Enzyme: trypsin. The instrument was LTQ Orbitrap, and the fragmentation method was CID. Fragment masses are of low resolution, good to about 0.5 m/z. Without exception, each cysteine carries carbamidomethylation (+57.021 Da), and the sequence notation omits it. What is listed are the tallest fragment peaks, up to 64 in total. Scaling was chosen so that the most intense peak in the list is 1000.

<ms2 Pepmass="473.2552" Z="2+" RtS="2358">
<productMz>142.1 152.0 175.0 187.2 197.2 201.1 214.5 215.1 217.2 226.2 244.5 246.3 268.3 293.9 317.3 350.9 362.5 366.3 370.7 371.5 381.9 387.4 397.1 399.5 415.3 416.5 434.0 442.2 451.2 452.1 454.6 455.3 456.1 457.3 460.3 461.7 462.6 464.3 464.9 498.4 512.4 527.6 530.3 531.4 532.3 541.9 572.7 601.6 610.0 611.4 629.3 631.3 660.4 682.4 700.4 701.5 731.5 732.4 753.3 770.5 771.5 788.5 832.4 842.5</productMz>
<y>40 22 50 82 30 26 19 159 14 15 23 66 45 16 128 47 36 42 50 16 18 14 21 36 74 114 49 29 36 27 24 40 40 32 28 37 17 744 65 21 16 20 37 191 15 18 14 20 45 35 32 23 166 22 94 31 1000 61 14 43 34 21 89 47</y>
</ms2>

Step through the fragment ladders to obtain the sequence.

Neutral precursor mass: 944.496 Da, from m/z 473.2552 at charge 2+.

The y ions, taken from the C-terminus, build up from water plus a proton (19.018):
y2 246.3: +227.3 = possibly A + R, or K/Q + V, or L/I + N (order not shown)
y3 317.3: +71.0 = A
y4 416.5: +99.2 = V
y5 531.4: +114.9 = D
y6 660.4: +129.0 = E
y7 731.5: +71.1 = A
y8 832.4: +100.9 = T
The gap from the last y ion to the whole peptide (MH+) is 113.1, which corresponds to L/I

From a start of one proton (1.007), the b ions read from the N-terminal end:
b2 215.1: +214.1 = possibly D + V, or L/I + T (order not shown)
b4 415.3: +200.2 = possibly A + E, or L/I + S, or T + V (order not shown)
b5 530.3: +115.0 = D
b6 629.3: +99.0 = V
b7 700.4: +71.1 = A
Last b ion to MH+ minus water: 227.1 = possibly A + R, or K/Q + V, or L/I + N (order not shown)

Together the steps give LTAEDVA[227.3 Da], with each open stretch written as its mass. Leu and Ile weigh the same, so both are written L.

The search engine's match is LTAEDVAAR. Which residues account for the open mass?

227.3 = AR (calculated 227.138)
The peptide's calculated mass is 944.493 Da.

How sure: near certain
Fragment assignments: 187.2 a2, 197.2 b2-H2O, 215.1 b2, 246.3 y2, 268.3 b3-H2O, 317.3 y3, 415.3 b4, 416.5 y4, 464.3 parent-H2O²⁺, 530.3 b5, 531.4 y5, 532.3 y5+i, 611.4 b6-H2O, 629.3 b6, 660.4 y6, 682.4 b7-H2O, 700.4 b7, 701.5 b7+i, 731.5 y7, 732.4 y7+i, 832.4 y8